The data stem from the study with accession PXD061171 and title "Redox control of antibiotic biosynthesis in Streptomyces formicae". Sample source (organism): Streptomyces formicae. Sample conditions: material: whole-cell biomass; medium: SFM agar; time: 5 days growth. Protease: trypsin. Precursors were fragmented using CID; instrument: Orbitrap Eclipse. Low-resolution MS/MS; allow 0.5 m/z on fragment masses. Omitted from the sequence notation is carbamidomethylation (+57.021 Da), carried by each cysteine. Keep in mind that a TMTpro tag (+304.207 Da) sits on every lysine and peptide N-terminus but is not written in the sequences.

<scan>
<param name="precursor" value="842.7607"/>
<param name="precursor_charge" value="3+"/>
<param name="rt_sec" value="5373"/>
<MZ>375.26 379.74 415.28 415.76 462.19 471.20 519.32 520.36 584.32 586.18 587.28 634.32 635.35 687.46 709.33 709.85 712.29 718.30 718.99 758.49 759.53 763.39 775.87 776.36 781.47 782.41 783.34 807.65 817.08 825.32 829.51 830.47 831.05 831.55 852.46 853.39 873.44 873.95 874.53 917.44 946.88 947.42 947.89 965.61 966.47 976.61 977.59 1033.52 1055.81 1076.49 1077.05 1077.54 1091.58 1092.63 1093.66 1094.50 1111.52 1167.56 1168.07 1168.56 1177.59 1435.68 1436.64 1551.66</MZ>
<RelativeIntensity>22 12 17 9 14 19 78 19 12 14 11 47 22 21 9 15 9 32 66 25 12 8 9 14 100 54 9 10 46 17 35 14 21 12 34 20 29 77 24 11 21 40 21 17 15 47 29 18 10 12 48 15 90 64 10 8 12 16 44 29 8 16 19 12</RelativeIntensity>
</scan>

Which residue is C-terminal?
Arginine, i.e. R.

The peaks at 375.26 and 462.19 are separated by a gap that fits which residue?
A residue mass of 87.03, that of serine (S), matches the observed gap of 86.93.

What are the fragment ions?
y3+ (375.26) | y4+ (462.19) | y5+ (519.32) | y5+ isotope (520.36) | y6+ (634.32) | y6+ isotope (635.35) | b4+ (687.46) | y13-H2O++ (709.33) | y13++ (718.30) | b5+ (758.49) | b5+ isotope (759.53) | y7-H2O+ (763.39) | y14++ (775.87) | y7+ or b12++ (781.47) | b6+ (829.51) | b6+ isotope (830.47) | y8+ (852.46) | y8+ isotope (853.39) | b14++ (873.95) | b15++ or y18-H2O++ (946.88) | y9+ (965.61) | b7+ (976.61) | b7+ isotope (977.59) | y10-NH3+ (1077.54) | b8+ (1091.58) | b8+ isotope (1092.63) | b20-H2O++ (1167.56) | y13+ (1435.68)

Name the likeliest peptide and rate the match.
1) TIPAAAFDPDEELAFDGSSIR (prob. 0.99)

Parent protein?
Glutamine synthetase (KY5_2186, A0A291Q6Z0), residues 36 to 56.